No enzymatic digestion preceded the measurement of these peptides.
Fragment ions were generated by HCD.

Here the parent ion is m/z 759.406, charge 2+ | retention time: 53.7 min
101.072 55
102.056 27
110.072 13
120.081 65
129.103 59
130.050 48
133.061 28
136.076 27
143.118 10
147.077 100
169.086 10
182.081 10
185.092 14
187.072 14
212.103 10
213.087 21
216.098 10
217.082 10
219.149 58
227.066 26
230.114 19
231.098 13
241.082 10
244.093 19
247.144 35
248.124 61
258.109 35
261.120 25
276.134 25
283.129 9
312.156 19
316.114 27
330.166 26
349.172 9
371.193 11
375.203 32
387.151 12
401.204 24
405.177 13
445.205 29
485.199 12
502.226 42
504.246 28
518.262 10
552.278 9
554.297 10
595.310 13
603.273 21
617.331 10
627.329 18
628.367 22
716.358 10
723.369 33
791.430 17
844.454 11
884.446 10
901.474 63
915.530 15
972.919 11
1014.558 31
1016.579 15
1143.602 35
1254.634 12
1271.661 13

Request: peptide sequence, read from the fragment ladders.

The 2+ precursor at m/z 759.406 corresponds to a neutral mass of 1516.797 Da.

y series (read from the C-terminus; start 19.018, water plus a proton):
y1 147.077: +128.059 = Q
y2 261.120: +114.043 = N
y4 445.205: +184.085 = a gap (could be P + S, in either order)
y5 502.226: +57.021 = G
y6 603.273: +101.047 = T
y7 716.358: +113.085 = L/I
y8 844.454: +128.096 = K
y9 901.474: +57.020 = G
y10 1014.558: +113.084 = L/I
y11 1143.602: +129.044 = E
y12 1271.661: +128.059 = Q
Last y ion to whole peptide (MH+): 246.14 = a gap (could be F + V, in either order)

The b ladder begins at 1.007 (a proton) and is read from the N-terminus:
b2 247.144: +246.137 = a gap (could be F + V, in either order)
b3 375.203: +128.059 = Q
b4 504.246: +129.043 = E
b5 617.331: +113.085 = L/I
b ion 915.530: +298.199 = a gap, not read here
b ion 1016.579: +101.049 = T

Putting the steps together: [gap 246.137]QELGKLTG[gap 184.085]NQ. This is not a full sequence. Leu and Ile weigh the same, so both are written L.

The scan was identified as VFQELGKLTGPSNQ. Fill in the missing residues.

246.137 = VF (calculated 246.137)
184.085 = PS (calculated 184.085)
Peptide mass: 1516.789 Da (calculated).

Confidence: 0.99
Annotation:
147.077	y1
120.081	F immonium
901.474	y9
219.149	a2
101.072	Q immonium
130.050	y1-NH3
502.226	y5
247.144	b2
258.109	int QE
1143.602	y11
375.203	b3
1014.558	y10
445.205	y4
504.246	b4
102.056	E immonium
276.134	int FQ
261.120	y2
603.273	y6
244.093	y2-NH3
230.114	int QE-CO
627.329	y12-H2O++
915.530	b8
1016.579	b9
185.092	int PS
405.177	int FQE
1271.661	y12
485.199	y5-NH3
1254.634	y12-NH3
371.193	int QEL
844.454	y8
518.262	int FQEL
716.358	y7
884.446	y9-NH3
617.331	b5